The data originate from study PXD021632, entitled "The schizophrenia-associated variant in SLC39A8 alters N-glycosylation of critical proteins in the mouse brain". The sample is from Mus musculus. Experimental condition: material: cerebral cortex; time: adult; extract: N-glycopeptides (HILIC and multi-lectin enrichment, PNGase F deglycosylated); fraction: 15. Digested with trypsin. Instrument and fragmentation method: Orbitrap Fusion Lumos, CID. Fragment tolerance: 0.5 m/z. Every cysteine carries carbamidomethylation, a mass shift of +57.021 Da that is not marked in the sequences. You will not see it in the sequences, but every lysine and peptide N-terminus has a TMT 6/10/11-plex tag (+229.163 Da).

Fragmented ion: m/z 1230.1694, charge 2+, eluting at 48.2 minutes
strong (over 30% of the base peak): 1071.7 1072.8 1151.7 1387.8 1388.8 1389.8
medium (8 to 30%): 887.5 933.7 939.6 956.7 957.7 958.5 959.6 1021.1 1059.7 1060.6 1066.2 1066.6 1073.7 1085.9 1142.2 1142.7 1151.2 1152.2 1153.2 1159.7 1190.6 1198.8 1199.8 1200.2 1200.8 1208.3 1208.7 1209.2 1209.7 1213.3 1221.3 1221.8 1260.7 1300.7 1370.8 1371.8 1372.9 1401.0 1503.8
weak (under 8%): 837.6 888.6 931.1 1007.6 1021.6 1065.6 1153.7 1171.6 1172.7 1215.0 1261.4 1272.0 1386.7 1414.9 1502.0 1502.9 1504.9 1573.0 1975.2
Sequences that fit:
1. VGVNKN(deam)Q(deam)TVTATFGYPFR 70%
2. VGVN(deam)KN(deam)QTVTATFGYPFR 5%
These differ only in where the modification sits.
Precursor neutral mass: 2458.324 Da
Peak annotations under the best match: b(12)^2 = 837.6, y(7) = 887.5, y(7) isotope = 888.6, y(14)^2 = 931.1, b(14)^2 or b(5)-17 = 939.6, b(5) = 956.7, y(8) = 958.5, b(15)^2 = 1021.1, y(9) = 1059.7, y(17)^2 = 1066.2, b(6) = 1071.7, b(7) = 1200.8, prec-18^2 = 1221.3, y(12)-18 = 1370.8, y(12)-17 = 1371.8, y(12)-17 isotope = 1372.9, y(12) = 1388.8, y(12) isotope = 1389.8, b(9) = 1401.0, b(10) = 1502.0, y(13) = 1503.8, y(13) isotope = 1504.9, b(11) = 1573.0, y(15) = 1975.2